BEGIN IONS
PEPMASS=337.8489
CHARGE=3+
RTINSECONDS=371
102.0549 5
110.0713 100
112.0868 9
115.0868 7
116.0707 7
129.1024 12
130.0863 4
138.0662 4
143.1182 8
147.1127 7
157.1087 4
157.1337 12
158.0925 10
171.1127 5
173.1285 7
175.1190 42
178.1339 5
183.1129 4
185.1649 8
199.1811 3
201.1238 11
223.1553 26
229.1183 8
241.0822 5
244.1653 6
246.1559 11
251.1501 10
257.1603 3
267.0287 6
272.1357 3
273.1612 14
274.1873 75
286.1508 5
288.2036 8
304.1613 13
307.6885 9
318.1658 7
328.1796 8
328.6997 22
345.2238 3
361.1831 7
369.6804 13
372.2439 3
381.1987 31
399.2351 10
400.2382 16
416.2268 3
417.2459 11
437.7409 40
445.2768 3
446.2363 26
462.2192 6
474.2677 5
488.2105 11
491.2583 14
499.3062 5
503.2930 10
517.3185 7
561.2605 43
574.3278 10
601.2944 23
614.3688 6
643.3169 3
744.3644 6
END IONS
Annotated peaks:
175.1190: y1 +R
274.1873: y2 +V
273.1612: y4²⁺ +RD
381.1987: y6²⁺ +TD
437.7409: y7²⁺ +I
251.1501: b2 +HI
369.6804: b6²⁺
157.1087: y1-H2O
158.0925: y1-NH3
257.1603: y2-NH3
643.3169: y5-NH3
744.3644: y6-NH3
223.1553: a2
272.1357: DR internal
488.2105: TDRD internal
110.0713: imm. H
112.0868: imm. R-NH3
Leading candidate: HITDRDVR
Probability correct: 99%
Elemental formula: C41H70N16O14; Calculated monoisotopic mass: 1010.5257 Da; Precursor error: -0.9 ppm; Share of listed intensity explained: 48%; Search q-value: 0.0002; Observed mass: 1010.525 Da; Order taken from the database: T3-D4, R5-D6

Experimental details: The peptides come from proteins digested with trypsin. Precursors were fragmented using HCD; instrument: Orbitrap Exploris 480.